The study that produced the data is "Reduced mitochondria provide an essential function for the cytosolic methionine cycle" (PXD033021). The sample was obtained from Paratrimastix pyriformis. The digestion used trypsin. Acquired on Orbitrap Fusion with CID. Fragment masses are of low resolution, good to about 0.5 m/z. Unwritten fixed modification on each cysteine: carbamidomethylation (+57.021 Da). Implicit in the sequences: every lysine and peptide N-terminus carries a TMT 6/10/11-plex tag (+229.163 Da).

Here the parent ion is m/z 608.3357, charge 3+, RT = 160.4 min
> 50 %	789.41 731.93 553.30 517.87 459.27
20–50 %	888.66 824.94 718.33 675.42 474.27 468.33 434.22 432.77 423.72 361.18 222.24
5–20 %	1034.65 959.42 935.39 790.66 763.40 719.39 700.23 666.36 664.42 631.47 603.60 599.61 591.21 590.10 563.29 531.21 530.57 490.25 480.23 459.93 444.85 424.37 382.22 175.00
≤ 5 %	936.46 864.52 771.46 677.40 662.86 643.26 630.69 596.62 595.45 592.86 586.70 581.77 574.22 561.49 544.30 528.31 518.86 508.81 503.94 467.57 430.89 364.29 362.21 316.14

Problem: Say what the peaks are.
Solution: 361.18 y2; 474.27 y3; 718.33 y5; 789.41 y6; 444.85 y7²⁺; 959.42 y8; 480.23 y8²⁺; 530.57 y9²⁺; 664.42 b4; 763.40 b5; 864.52 b6; 432.77 b6²⁺; 935.39 b7; 468.33 b7²⁺; 1034.65 b8; 517.87 b8²⁺; 553.30 b9²⁺; 675.42 b11²⁺; 731.93 b12²⁺; 824.94 b13²⁺; 771.46 y6-H2O; 459.27 b7-H2O²⁺; 508.81 b8-H2O²⁺; 544.30 b9-H2O²⁺; 666.36 b11-H2O²⁺; 362.21 y2 isotope; 719.39 y5 isotope; 936.46 b7 isotope

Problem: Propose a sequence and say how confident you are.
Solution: ALSYVTAVADEIWR (0.99)

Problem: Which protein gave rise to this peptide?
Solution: Ammonium transporter (PAPYR_4526, A0ABQ8UJU0), residues 19 to 32.